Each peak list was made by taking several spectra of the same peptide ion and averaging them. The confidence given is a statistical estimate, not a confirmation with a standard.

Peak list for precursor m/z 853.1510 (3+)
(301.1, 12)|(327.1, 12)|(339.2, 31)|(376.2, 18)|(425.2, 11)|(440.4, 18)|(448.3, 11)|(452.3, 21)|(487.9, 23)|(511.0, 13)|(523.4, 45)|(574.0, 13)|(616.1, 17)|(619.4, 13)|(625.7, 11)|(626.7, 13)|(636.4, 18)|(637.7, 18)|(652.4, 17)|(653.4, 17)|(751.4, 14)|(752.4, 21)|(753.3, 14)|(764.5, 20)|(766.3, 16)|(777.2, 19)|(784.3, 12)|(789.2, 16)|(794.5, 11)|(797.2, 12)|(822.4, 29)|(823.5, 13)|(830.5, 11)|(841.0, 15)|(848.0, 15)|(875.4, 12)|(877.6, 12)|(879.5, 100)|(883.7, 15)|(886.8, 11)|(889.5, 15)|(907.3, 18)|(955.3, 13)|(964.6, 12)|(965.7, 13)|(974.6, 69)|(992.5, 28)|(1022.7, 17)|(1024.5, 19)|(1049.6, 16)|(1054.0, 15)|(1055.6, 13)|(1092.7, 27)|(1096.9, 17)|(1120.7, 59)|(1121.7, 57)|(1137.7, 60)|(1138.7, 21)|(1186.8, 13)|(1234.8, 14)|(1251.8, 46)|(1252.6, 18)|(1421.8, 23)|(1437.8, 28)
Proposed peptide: REPLGVVAGIGAWNYPIQIAL[+6.0201]WK
Assignment confidence: firm
Also possible: none
Molecular formula: C116[13C]6H187N31O29
Theoretical neutral mass: 2556.4312 Da
Backbone bonds with an ion: 15 of 22
From protein: Betaine aldehyde dehydrogenase (betB, P17445)
Protein positions: 140-162
Protein's organism: Escherichia coli
Fragment annotation: b9 = 879.5, y8 = 974.6, y9 = 1137.7, b12 = 1120.7, y10 = 1251.8, y4 = 523.4, b8 = 822.4, y11 = 1437.8, b10 = 992.5, y8++ or b10-H2O++ = 487.9, y9 13C = 1138.7, y3 = 452.3, y6 = 764.5, y10 13C = 1252.6, y5 = 636.4, b7++ = 376.2, b9++ = 440.4, b6 = 652.4, b11 = 1049.6, b16++ = 841.0, b7 = 751.4, b8 13C = 823.5, y5-NH3 = 619.4, y7 = 877.6, a10 = 964.6, a8 = 794.5

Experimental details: Origin (species): Escherichia coli. Fragmented by HCD. MS2 resolution: low (0.5 m/z tolerance).